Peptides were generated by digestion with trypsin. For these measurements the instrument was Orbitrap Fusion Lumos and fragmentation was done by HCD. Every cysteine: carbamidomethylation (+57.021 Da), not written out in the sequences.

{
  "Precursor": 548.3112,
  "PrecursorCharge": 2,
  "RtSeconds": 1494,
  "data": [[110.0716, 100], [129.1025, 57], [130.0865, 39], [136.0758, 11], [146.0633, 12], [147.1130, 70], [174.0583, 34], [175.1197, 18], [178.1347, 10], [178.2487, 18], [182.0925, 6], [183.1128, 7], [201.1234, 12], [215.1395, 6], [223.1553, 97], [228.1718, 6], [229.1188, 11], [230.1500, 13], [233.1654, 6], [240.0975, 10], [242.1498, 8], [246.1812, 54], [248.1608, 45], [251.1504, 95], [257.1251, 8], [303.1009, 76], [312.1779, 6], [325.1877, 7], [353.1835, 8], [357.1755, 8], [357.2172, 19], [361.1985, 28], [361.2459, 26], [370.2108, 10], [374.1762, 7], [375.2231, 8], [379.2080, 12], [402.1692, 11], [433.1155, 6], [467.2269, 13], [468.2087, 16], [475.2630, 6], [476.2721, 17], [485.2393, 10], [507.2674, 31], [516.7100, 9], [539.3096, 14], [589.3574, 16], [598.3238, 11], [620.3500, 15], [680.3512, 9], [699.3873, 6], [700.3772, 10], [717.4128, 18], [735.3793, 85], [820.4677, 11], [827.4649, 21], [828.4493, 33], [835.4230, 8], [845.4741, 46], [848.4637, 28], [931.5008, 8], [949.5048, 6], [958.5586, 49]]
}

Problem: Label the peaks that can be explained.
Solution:
| m/z | ion |
|---|---|
| 110.07 | immonium H |
| 129.10 | y1-H2O |
| 130.09 | y1-NH3 |
| 147.11 | y1 |
| 201.12 | internal LD-CO |
| 215.14 | internal LT |
| 223.16 | a2 |
| 229.12 | internal LD |
| 230.15 | y2-H2O |
| 242.15 | internal LQ |
| 248.16 | y2 |
| 251.15 | b2 |
| 257.13 | internal QQ |
| 357.18 | internal QLD |
| 361.20 | b3-H2O |
| 361.25 | y3 |
| 370.21 | internal LQQ |
| 379.21 | b3 |
| 475.26 | b8++ |
| 476.27 | y4 |
| 485.24 | internal QQLD |
| 507.27 | b4 |
| 539.31 | precursor-H2O++ |
| 589.36 | y5 |
| 620.35 | b5 |
| 717.41 | y6 |
| 735.38 | b6 |
| 820.47 | a7 |
| 827.46 | y7-H2O |
| 828.45 | y7-NH3 |
| 845.47 | y7 |
| 848.46 | b7 |
| 931.50 | b8-H2O |
| 949.50 | b8 |
| 958.56 | y8 |

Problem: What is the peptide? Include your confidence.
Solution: HLQQLDLTK
Posterior probability: 99%

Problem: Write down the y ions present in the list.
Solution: y1, y2, y3, y4, y5, y6, y7 and y8.

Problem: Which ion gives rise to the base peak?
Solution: Ion: immonium H. m/z: 110.0716. Corresponds to the immonium ion of histidine.

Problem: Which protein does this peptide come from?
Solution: Uncharacterized protein (Moth_1011, Q2RJR4), residues 189 to 197; number of other genes with the same peptide: 1.